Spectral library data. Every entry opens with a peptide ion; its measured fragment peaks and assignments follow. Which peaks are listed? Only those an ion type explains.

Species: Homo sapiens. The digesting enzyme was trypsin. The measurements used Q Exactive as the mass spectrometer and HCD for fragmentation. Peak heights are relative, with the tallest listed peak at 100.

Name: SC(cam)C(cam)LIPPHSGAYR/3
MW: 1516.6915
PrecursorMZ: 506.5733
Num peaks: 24
129.066 5 int GA
133.043 19 Imm-C(cam)
136.076 18 Imm-Y
158.093 5 y1-NH3
175.119 30 y1
195.113 6 int PP
220.076 9 a2
235.120 10 int PH
246.127 42 int C(cam)L-CO
248.070 21 b2
274.122 35 int C(cam)L
336.665 11 y6-H2O^2
345.670 34 y6^2
385.190 8 y7-H2O^2
387.206 7 int C(cam)LI
394.196 40 y7^2
408.100 12 b3
433.718 6 y8-H2O^2
442.723 100 y8^2
466.240 13 y4
553.273 29 y5
690.332 16 y6
787.385 28 y7
884.437 51 y8
ID confidence: 0.99

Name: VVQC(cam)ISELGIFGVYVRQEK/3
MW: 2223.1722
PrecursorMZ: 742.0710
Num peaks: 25
129.102 32 y1-H2O
136.076 60 Imm-Y
171.149 100 a2
173.129 18 int IS-CO
199.145 32 b2
201.123 18 int IS
217.082 16 int SE
228.135 19 int VQ
289.097 26 int QC(cam)
327.204 24 b3
387.190 21 y3-NH3
560.316 17 y4
563.311 25 y9^2
648.360 40 y11^2
704.904 31 y12^2
812.939 57 y14^2
822.448 57 y6
869.479 19 y15^2
869.981 23 y15^2 isotope
949.495 37 y16^2
978.541 58 y8
1005.012 28 y17-NH3^2
1125.610 73 y9
1295.713 36 y11
1408.803 17 y12
ID confidence: 0.99